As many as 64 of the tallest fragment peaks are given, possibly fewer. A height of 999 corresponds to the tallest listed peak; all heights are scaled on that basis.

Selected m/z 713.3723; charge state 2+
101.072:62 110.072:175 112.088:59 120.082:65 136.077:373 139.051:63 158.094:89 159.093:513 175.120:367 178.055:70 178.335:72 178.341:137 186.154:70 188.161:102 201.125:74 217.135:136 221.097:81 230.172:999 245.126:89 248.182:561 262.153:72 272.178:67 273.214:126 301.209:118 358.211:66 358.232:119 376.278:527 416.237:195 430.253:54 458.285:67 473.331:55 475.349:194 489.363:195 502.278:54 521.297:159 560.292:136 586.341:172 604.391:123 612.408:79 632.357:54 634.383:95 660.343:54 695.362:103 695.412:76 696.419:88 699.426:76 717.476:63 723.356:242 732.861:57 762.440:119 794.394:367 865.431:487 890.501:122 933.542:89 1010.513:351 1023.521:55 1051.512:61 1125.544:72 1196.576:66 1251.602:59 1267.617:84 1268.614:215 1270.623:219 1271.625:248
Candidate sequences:
1. [+229.1629]-ADGSYAAWLSR (confidence 99%)
Modifications: a TMT 6/10/11-plex tag on the N-terminus | Elemental formula: C61[13C]4H97N16[15N]O19 | Theoretical neutral mass: 1424.7251 Da | Error: +3.5 ppm | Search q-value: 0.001 | Residues the ladder does not order: G3-S4
Marked peaks:
230.172: whole tag
159.093: imm(W)
865.431: b7
136.077: imm(Y)
175.120: y1
794.394: b6
1010.513: y9
723.356: b5
416.237: b2
560.292: b4
273.214: a1
301.209: b1
695.362: a5
245.126: y2-NH3
158.094: y1-NH3
262.153: y2
1125.544: y10
358.211: y3-NH3
1051.512: b8
112.088: imm(R-NH3)
1023.521: a8
632.357: y5

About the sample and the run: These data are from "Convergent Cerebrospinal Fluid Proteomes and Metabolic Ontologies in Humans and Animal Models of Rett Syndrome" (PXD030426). Species in the dataset: Homo sapiens and Rattus norvegicus. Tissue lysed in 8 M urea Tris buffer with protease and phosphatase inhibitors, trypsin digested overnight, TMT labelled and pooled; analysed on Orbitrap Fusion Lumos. The proteins had been digested by trypsin. Peptides were fragmented with HCD and the spectra were recorded on Orbitrap Fusion Lumos.